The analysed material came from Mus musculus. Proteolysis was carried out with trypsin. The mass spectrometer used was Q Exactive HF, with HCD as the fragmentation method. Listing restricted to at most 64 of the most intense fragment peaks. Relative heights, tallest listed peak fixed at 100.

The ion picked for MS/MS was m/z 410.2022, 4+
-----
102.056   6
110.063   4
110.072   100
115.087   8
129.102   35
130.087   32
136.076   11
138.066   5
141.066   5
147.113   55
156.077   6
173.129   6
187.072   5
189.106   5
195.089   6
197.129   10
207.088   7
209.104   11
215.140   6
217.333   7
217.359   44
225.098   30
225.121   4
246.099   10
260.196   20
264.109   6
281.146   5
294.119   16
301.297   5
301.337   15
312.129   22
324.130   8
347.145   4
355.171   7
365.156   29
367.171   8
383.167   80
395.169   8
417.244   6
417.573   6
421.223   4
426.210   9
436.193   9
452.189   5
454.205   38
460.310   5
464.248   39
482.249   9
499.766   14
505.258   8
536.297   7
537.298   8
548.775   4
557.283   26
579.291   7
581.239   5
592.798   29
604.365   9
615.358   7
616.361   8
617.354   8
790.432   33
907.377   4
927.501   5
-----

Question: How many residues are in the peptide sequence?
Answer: Its length is 17 residues.

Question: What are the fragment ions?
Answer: 102.056 Imm-E, 110.072 Imm-H, 129.102 y1-H2O, 130.087 y1-NH3, 147.113 y1, 187.072 int. AD, 195.089 int. HG, 207.088 b2-H2O, 209.104 int. AH, 225.098 b2, 260.196 y2, 294.119 b3-H2O, 312.129 b3, 324.130 int. DAH, 355.171 a4, 365.156 b4-H2O, 383.167 b4, 395.169 int. ADAH, 426.210 a5, 436.193 b5-H2O, 454.205 b5, 460.310 y4, 464.248 y9(2+), 499.766 y10(2+), 557.283 y11(2+), 592.798 y12(2+), 604.365 y6, 790.432 y8

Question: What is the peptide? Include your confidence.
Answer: {"HSSAAADAHGEGSSLLK": "near certain"}